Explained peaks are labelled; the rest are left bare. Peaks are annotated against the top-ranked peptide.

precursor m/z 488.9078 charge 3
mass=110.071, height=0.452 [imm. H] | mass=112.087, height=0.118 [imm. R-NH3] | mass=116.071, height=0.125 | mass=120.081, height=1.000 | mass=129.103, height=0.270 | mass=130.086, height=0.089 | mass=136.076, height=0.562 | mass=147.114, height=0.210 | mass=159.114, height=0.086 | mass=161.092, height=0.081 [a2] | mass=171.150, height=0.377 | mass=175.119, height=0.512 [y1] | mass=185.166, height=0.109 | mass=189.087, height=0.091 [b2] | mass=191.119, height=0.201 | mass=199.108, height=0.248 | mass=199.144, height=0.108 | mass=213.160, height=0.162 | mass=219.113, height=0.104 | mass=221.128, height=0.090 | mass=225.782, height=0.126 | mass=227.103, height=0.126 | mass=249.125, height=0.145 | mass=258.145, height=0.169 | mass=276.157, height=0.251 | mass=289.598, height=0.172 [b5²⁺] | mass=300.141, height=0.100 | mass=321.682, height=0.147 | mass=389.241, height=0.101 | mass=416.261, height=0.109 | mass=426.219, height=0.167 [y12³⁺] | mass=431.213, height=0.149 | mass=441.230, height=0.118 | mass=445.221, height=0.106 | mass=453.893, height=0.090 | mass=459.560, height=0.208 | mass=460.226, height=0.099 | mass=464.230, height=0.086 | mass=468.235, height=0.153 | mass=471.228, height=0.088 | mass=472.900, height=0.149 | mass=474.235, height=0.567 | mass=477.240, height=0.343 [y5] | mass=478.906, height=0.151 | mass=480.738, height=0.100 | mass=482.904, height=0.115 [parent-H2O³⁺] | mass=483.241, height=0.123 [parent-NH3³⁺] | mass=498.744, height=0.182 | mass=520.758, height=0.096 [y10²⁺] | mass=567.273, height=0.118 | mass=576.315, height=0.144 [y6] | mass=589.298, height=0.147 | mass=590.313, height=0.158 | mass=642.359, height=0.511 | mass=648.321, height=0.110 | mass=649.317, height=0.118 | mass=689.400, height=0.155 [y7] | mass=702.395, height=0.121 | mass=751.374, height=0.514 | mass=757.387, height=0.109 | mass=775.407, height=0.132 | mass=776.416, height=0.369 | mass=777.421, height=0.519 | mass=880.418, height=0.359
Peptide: STVHDVVLVGGSTR with a calcium ion in place of two protons (+37.947 Da); the site is not settled
Estimated probability: 0.45
Could also be: STVHDVVIVGGSTR + a calcium ion in place of two protons (+37.947 Da) (site open) 0.25
Mass alone cannot separate the I and L versions.
Measured neutral mass: 1463.702 Da

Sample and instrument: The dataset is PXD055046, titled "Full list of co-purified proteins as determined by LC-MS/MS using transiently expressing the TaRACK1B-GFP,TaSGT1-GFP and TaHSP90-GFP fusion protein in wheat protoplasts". The sample originates from Triticum aestivum. Experimental condition: material: protoplasts; genotype: transient expression of TaSGT1-GFP; treatment: bait TaSGT1-GFP; time: 16 h after transfection; extract: immunoprecipitation eluate. Peptides were produced with trypsin as the protease. Spectra were acquired by HCD fragmentation.